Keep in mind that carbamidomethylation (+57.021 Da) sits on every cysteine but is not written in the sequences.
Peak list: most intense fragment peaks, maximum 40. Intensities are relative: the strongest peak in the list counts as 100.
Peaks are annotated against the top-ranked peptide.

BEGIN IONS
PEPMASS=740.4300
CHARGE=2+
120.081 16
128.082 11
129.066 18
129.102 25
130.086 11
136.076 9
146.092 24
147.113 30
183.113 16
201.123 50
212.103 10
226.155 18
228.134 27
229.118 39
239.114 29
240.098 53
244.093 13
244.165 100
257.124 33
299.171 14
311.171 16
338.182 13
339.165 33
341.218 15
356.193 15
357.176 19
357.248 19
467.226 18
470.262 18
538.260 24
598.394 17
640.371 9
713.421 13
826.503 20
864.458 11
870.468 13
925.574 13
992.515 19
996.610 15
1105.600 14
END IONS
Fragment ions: 129.066 -> int. AG; 129.102 -> y1-18; 130.086 -> y1-17; 147.113 -> y1; 201.123 -> int. ID-28; 226.155 -> y2-18; 228.134 -> int. QV; 229.118 -> int. ID; 239.114 -> b2-18; 240.098 -> b2-17; 244.093 -> int. DAG; 244.165 -> y2; 257.124 -> b2; 299.171 -> int. VQA; 338.182 -> b3-18; 339.165 -> b3-17; 356.193 -> b3; 357.176 -> int. IDAG; 357.248 -> y3; 467.226 -> b4-17; 538.260 -> b5-17; 598.394 -> y6; 713.421 -> y7; 826.503 -> y8; 864.458 -> b8-18; 925.574 -> y9; 992.515 -> b10-18; 996.610 -> y10; 1105.600 -> b11-18
Proposed peptide: QQVQAVIDAGLLPK
Probability: 0.99
PTMs: none
Formula: C66H114N18O20
Calculated monoisotopic mass: 1478.8457 Da
Matched intensity: 82%
Bonds covered: 10 of 13
Precursor neutral mass: 1478.845 Da
Stretches of unproven order: A9-L11

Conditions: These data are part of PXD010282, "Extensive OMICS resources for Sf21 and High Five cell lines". Species listed for the study: Spodoptera frugiperda and Trichoplusia ni. Conditions of this sample: strain: Sf21; material: cells; extract: tryptic peptides, high pH reversed-phase prefractionated; method: MaxQuant Andromeda peak list, HCD FTMS. enzyme=trypsin. Where isotope peaks gave a fragment's charge, it was converted to its singly charged m/z.